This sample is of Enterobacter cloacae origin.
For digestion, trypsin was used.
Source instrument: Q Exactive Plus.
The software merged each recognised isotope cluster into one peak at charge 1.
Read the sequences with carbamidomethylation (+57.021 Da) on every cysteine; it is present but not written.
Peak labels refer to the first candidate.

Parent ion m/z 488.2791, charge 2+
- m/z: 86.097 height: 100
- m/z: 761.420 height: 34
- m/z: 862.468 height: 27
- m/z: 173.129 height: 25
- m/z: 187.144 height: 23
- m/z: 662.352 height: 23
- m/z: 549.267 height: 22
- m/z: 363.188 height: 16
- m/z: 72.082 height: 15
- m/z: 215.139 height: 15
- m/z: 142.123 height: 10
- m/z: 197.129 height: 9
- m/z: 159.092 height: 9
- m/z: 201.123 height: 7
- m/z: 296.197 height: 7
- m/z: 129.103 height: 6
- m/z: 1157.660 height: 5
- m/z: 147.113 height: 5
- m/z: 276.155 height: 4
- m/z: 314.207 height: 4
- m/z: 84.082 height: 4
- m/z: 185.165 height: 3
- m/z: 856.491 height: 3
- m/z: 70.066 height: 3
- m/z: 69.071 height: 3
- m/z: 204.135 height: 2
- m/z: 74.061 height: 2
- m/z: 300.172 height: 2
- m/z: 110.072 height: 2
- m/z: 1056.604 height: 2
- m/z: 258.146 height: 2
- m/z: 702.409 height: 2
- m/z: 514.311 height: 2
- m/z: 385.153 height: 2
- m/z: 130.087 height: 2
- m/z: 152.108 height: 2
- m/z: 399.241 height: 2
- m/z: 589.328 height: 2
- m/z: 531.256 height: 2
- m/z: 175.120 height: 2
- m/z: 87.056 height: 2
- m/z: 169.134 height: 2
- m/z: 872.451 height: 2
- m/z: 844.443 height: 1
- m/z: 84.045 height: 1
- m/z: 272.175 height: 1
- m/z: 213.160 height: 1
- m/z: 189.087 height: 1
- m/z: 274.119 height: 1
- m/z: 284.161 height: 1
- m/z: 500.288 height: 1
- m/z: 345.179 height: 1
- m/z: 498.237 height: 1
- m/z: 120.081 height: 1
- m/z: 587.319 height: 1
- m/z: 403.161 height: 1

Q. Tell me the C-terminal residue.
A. Lysine (K).

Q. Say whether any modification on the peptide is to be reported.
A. No, nothing to report.

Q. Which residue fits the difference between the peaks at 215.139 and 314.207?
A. The distance between the peaks is 99.068, which fits the residue mass of valine (V), 99.068.

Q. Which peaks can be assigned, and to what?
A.
147.113	y1 +K
276.155	y2 +E
363.188	y3 +S
549.267	y4 +W
662.352	y5 +L
761.420	y6 +V
862.468	y7 +T
215.139	b2 +IT
314.207	b3 +V
129.103	y1-H2O
130.087	y1-NH3
258.146	y2-H2O
345.179	y3-H2O
531.256	y4-H2O
197.129	b2-H2O
296.197	b3-H2O
187.144	a2
173.129	int. TV-CO
185.165	int. VL-CO
201.123	int. TV
213.160	int. VL
272.175	int. LW-CO
274.119	int. WS
300.172	int. LW
385.153	int. WSE-H2O
399.241	int. VLW
403.161	int. WSE
500.288	int. TVLW
72.082	immonium V
74.061	immonium T
84.045	immonium E-H2O
84.082	immonium K-NH3
86.097	immonium L/I
159.092	immonium W

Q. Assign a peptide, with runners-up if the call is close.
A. ITVLWSEK 99%